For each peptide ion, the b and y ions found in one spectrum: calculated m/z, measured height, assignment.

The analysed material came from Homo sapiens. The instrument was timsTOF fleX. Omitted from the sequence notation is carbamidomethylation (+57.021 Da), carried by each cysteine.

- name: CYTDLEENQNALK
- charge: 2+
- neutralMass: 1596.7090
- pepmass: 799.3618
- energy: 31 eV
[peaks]
324.101, 417 b2
425.149, 400 b3
540.176, 348 b4
653.260, 713 b5
687.378, 609 y6
816.421, 705 y7
945.464, 1000 y8
1058.548, 270 y9
1274.622, 513 y11
1338.527, 522 b11

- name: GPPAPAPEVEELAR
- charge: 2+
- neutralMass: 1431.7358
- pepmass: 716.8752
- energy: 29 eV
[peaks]
323.171, 826 b4
491.261, 663 b6
716.394, 98 y6
717.357, 1000 b8
942.489, 707 y8
945.468, 587 b10
1013.526, 304 y9
1110.579, 989 y10
1181.616, 370 y11
1278.669, 272 y12

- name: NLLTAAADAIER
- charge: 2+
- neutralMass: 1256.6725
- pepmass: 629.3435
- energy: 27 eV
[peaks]
228.134, 515 b2
341.218, 552 b3
417.246, 530 y3
442.266, 500 b4
584.340, 276 b6
603.310, 716 y5
674.347, 239 y6
745.384, 1000 y7
816.421, 485 y8
917.469, 403 y9
954.525, 537 b10
1030.553, 358 y10

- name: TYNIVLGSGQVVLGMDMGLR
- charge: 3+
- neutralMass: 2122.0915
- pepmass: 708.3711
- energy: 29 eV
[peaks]
345.224, 462 y3
379.161, 316 b3
492.245, 292 b4
496.257, 591 y9++
591.292, 392 y5
591.314, 287 b5
704.398, 304 b6
710.358, 538 y14++
722.332, 433 y6
761.419, 281 b7
779.354, 1000 y7
816.434, 380 y16++
848.451, 111 b8
892.438, 485 y8
905.473, 246 b9
929.997, 392 y18++
991.506, 105 y9
1033.531, 298 b10
1090.575, 281 y10
1132.600, 292 b11
1231.668, 117 b12
1275.655, 310 y12

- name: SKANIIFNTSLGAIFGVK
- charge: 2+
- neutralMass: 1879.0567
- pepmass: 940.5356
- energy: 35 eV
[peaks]
514.298, 1000 b5
563.355, 358 y5
627.382, 164 b6
634.392, 182 y6
691.414, 490 y7
888.494, 138 b8